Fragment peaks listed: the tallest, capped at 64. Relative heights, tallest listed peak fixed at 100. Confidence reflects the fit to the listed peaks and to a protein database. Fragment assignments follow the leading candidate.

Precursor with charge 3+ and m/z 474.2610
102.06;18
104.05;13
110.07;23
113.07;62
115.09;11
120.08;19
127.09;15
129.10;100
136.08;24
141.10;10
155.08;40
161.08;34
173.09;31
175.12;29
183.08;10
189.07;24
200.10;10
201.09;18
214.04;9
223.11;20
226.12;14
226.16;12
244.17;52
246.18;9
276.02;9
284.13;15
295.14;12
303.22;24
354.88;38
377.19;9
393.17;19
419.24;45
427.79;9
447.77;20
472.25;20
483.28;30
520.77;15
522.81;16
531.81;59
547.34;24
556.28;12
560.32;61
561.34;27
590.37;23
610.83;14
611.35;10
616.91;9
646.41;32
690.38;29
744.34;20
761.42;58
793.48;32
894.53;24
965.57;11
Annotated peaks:
y1 +R 175.12
y3 +PF 419.24
y4 +K 547.34
y5 +V 646.41
y6 +F 793.48
y7 +T 894.53
y7²⁺ 447.77
y8 +A 965.57
y8²⁺ 483.28
y9²⁺ +P 531.81
y10²⁺ +G 560.32
b2 +EA 201.09
y9-H2O²⁺ 522.81
b2-H2O 183.08
b3-H2O 284.13
a1 102.06
a2 173.09
internal-GPA 226.12
immonium F 120.08
Interpretation: EATGPATFVKPFR - confident
Chemical formula: C66H101N17O18 | Calculated mass: 1419.7510 Da | Error: +7.1 ppm | Backbone bonds with an ion: 10 of 12 | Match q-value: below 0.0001 | Protein match: Uncharacterized protein (DEACI_0145, A0A8S0W661) | Residues: 327-339 | Precursor neutral mass: 1419.761 Da

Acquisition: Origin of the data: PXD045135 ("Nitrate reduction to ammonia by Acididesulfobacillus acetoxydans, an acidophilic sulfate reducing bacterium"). The analysed material came from Acididesulfobacillus acetoxydans. Experimental condition: strain: DSM 29876; material: cells; medium: anoxic basal medium with glycerol and yeast extract; time: mid-exponential phase; treatment: sulfate as electron acceptor (20 mM sulfate). The protease used was trypsin. The fragmentation method was HCD, and the measurements were made on Orbitrap Exploris 480.